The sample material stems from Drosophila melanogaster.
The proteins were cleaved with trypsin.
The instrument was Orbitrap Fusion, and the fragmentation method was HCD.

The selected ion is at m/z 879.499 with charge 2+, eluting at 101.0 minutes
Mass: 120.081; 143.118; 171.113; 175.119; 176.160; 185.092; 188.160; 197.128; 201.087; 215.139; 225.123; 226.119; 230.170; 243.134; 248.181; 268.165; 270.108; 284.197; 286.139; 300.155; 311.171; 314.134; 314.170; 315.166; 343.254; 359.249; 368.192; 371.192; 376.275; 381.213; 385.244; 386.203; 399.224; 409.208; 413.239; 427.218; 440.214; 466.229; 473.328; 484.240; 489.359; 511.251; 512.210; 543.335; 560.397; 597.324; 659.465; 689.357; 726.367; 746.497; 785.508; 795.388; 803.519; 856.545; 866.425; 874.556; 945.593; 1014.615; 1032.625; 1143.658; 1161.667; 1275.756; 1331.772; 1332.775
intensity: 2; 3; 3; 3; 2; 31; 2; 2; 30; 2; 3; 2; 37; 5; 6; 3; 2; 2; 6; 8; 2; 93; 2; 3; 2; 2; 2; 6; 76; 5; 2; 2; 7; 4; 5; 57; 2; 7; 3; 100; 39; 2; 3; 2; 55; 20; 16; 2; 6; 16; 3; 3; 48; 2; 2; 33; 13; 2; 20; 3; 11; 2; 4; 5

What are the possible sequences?
(ac)-AAELGLESAAGSVAIK(tmt)
Probability correct: 99%

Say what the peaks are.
{"143.118": "internal LG-CO", "171.113": "internal LG", "185.092": "b2", "201.087": "internal AE", "215.139": "internal EL-CO", "225.123": "internal EL-H2O", "230.170": "intact tag", "243.134": "internal EL", "284.197": "internal LGL", "286.139": "a3", "300.155": "internal ELG", "314.134": "b3", "314.170": "internal AEL", "315.166": "internal AGSV", "359.249": "y1-NH3", "371.192": "internal AELG", "376.275": "y1", "399.224": "a4", "409.208": "b4-H2O", "413.239": "internal ELGL", "427.218": "b4", "466.229": "b5-H2O", "484.240": "b5", "489.359": "y2", "560.397": "y3", "597.324": "b6", "659.465": "y4", "726.367": "b7", "746.497": "y5", "785.508": "y6-H2O", "795.388": "b8-H2O", "803.519": "y6", "856.545": "y7-H2O", "866.425": "b9-H2O", "874.556": "y7", "945.593": "y8", "1014.615": "y9-H2O", "1032.625": "y9", "1143.658": "y10-H2O", "1161.667": "y10", "1331.772": "y12", "1332.775": "y12 13C"}

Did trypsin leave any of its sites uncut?
It has none.

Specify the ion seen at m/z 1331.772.
Ion y12 is the peak at m/z 1331.772: the last 12 residues (GLESAAGSVAIK), charge 1+.

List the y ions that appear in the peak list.
y1, y2, y3, y4, y5, y6, y7, y8, y9, y10 and y12.

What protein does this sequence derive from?
Isoform 2 of S-adenosylmethionine mitochondrial carrier protein homolog (CG4743, Q9VBN7-2), residues 2 to 17.